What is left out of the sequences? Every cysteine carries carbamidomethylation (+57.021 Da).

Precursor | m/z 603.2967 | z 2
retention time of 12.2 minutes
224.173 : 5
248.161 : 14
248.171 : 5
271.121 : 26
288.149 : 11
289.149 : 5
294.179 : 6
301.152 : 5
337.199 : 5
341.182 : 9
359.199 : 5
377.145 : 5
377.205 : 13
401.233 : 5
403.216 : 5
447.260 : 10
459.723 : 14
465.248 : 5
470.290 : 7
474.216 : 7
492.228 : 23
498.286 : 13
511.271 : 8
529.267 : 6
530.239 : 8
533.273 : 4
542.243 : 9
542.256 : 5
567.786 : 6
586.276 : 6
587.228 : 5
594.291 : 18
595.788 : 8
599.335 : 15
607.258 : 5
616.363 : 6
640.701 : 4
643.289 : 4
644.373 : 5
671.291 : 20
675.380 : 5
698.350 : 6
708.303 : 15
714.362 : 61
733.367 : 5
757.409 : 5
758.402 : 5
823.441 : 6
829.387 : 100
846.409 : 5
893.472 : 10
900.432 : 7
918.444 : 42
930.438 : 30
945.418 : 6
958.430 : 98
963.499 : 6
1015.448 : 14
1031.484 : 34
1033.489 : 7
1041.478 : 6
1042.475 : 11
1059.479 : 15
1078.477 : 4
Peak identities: 248.161 [y2], 271.121 [b2-NH3], 288.149 [b2], 359.199 [y3-H2O], 377.205 [y3], 459.723 [y8^2], 470.290 [a4], 474.216 [y4-H2O], 492.228 [y4], 498.286 [b4], 529.267 [y9-NH3^2], 530.239 [b9^2], 542.243 [internal-PLTDD], 594.291 [prec-H2O^2], 599.335 [b5], 607.258 [y5], 671.291 [internal-PLTDDE], 708.303 [y6], 714.362 [b6], 829.387 [b7], 900.432 [y8-H2O], 918.444 [y8], 930.438 [a8], 958.430 [b8], 1031.484 [a9], 1041.478 [b9-H2O], 1059.479 [b9]
Putative peptide: MRPLTDDETK
Match confidence: 99%
PTMs: none
Elemental formula: C49H84N14O19S
Mass error: +2.5 ppm
Cleavages seen: 7 of 9
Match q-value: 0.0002
Residues the ladder does not order: M1-R2, P3-L4

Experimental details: The specimen is from Adineta vaga. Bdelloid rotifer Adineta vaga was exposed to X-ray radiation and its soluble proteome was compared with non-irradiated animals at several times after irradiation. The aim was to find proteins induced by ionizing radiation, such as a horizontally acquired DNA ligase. Recorded for this sample: material: whole animal soluble protein extract. The digesting enzyme was trypsin. Measurements were performed with timsTOF Pro as the instrument.